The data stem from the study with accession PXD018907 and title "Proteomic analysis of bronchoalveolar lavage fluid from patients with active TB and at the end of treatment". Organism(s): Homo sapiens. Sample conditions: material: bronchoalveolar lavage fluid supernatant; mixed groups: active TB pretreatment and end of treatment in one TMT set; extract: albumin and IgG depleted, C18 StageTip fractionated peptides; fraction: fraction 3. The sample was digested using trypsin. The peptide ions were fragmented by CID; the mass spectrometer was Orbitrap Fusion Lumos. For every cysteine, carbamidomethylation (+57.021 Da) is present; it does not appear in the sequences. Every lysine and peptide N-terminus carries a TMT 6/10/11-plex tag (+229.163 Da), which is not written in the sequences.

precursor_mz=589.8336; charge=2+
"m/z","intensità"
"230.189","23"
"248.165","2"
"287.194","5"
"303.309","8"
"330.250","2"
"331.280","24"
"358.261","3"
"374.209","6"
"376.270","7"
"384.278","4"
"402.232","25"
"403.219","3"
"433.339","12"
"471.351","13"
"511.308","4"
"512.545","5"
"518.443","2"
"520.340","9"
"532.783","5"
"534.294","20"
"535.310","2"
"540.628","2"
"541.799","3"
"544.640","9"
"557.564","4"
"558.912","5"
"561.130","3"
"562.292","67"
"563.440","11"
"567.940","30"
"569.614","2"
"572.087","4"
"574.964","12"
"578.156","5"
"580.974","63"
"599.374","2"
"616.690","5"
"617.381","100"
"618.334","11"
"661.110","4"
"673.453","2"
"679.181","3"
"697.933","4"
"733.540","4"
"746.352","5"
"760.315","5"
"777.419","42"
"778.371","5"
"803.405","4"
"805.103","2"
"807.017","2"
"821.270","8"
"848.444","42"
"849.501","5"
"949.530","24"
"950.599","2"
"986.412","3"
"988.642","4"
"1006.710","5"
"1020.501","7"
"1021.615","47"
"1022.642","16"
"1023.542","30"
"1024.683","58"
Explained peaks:
ion	m/z
y1	376.270
y3	520.340
y4	617.381
y5	777.419
y6	848.444
b3	562.292
b5	746.352
b6	803.405
y1-H2O	358.261
y4-H2O	599.374
a3	534.294
Interpretation: TACPSGK (prob. 99%)
Chemical formula: C44[13C]8H89N11[15N]2O15S | Mass error: -0.4 ppm | Explained intensity: 35% | Bonds covered: 6 of 6 | Protein: Mesothelin (MSLN, Q13421) | Taxon: Homo sapiens | Residues whose order the peaks leave open: none